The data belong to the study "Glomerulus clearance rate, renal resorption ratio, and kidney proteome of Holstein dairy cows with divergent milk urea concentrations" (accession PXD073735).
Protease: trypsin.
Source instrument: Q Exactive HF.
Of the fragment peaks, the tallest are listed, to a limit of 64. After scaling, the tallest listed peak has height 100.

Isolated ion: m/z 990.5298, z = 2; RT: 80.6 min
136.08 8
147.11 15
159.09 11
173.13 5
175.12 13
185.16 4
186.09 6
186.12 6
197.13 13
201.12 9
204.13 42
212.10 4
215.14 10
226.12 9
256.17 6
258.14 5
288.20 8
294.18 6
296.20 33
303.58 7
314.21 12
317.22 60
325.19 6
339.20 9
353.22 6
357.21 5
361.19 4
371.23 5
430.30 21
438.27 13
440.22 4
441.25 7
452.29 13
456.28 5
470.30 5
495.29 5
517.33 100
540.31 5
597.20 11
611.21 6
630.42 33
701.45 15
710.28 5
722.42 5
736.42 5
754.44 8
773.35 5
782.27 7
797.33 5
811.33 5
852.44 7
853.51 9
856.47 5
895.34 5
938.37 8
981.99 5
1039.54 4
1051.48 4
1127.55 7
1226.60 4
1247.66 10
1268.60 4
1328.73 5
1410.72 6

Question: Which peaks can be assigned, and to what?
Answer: 147.11 (y(1) +K); 204.13 (y(2) +G); 317.22 (y(3) +L); 430.30 (y(4) +I); 517.33 (y(5) +S); 630.42 (y(6) +I); 701.45 (y(7) +A); 852.44 (y(8) +C[+47.9847]); 1127.55 (y(11) +GM[+15.9949]A); 1226.60 (y(12) +V); 215.14 (b(2) +IT); 314.21 (b(3) +V); 470.30 (b(5) +VG); 754.44 (b(8) +VGQ); 853.51 (b(9) +V); 186.12 (y(2)-H2O); 197.13 (b(2)-H2O); 296.20 (b(3)-H2O); 452.29 (b(5)-H2O); 173.13 (int. TV-CO); 186.09 (int. GQ); 201.12 (int. TV); 256.17 (int. VVG); 357.21 (int. TVVG); 371.23 (int. SILG)

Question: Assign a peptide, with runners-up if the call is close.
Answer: ITVVGVGQVGM[+15.9949]AC[+47.9847]AISILGK
ID confidence: highly likely, 90%

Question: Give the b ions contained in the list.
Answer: b2, b3, b5, b8 and b9.

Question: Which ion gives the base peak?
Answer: Peak at m/z 517.33, assigned y(5): the last 5 residues (SILGK), charge 1+.